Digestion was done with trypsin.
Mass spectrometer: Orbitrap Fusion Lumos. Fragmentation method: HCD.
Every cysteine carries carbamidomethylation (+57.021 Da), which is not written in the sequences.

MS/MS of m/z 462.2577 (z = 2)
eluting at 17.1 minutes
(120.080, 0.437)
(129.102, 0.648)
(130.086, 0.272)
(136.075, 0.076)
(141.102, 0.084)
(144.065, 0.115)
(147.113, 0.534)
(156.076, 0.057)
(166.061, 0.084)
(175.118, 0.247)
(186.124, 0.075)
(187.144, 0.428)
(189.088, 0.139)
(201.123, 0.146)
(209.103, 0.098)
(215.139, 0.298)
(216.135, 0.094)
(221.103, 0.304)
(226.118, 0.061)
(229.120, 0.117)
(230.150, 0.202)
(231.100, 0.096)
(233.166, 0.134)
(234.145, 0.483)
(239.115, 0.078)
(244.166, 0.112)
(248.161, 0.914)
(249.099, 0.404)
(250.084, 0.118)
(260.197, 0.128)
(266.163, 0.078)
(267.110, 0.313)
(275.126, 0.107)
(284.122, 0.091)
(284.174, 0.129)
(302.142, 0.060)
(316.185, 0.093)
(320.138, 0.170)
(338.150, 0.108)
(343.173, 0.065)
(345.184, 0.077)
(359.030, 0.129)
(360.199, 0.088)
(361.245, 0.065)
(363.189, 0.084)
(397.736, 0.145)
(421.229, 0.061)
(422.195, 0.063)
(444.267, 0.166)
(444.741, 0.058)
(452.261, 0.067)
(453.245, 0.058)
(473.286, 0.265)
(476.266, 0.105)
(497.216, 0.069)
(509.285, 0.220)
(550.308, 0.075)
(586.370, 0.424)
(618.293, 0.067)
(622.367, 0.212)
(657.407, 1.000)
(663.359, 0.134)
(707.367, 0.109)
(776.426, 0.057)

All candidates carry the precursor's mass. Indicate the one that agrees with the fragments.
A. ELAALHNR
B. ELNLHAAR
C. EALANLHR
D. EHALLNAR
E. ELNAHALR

D, that is, EHALLNAR. How many b and y ions does each candidate match? 2 for A, 3 for B, 2 for C, 9 for D and 3 for E.

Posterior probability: 0.99
Peaks accounted for: 175.118 = y1; 226.118 = b4++; 239.115 = a2; 249.099 = b2-H2O; 267.110 = b2; 320.138 = b3-H2O; 338.150 = b3; 343.173 = y3-NH3; 360.199 = y3; 397.736 = y7++; 453.245 = parent-H2O++; 473.286 = y4; 586.370 = y5; 657.407 = y6